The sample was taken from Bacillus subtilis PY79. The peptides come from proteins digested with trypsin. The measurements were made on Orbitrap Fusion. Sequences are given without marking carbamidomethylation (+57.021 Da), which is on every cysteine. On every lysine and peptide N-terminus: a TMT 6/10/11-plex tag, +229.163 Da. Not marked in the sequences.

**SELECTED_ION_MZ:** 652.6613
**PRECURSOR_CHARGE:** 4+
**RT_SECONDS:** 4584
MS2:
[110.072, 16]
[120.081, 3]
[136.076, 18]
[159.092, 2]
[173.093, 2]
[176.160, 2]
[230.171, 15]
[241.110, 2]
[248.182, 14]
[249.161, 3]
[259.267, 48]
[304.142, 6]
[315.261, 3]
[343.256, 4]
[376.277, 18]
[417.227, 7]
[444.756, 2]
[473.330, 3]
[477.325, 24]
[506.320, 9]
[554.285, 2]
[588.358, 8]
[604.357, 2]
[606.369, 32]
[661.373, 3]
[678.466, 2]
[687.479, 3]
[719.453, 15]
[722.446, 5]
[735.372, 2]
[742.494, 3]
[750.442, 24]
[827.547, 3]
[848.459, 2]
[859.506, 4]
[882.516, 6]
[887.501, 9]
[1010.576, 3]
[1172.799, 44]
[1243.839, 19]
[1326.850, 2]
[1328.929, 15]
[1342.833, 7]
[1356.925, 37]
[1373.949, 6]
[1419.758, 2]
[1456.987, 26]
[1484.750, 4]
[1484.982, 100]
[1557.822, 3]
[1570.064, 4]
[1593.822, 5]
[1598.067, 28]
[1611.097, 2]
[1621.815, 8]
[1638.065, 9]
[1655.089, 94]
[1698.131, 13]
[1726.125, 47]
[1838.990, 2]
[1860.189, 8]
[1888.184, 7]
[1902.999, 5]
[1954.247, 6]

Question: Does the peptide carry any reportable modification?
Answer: None.

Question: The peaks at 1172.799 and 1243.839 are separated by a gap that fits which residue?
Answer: The residue matching the gap of 71.040 is alanine (A), residue mass 71.037.

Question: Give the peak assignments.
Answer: {"376.277": "y1 +K", "477.325": "y2 +T", "606.369": "y3 +E", "719.453": "y4 +I", "882.516": "y5 +Y", "1010.576": "y7 +GA", "1172.799": "b4", "1243.839": "b5 +A", "1356.925": "b6 +L", "1484.982": "b7 +Q", "1598.067": "b8 +L", "1655.089": "b9 +G", "1726.125": "b10 +A", "588.358": "y3-H2O", "1638.065": "b9-NH3", "1328.929": "a6", "1456.987": "a7", "1570.064": "a8", "1698.131": "a10", "136.076": "Y immonium", "230.171": "tag ion"}

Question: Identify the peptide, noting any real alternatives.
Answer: KKLDALQLGAYIETK
P(correct): 99%

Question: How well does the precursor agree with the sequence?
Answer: From the calculated m/z, 652.6618, an error of -0.8 ppm follows.

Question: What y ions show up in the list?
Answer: y1, y2, y3, y4, y5 and y7.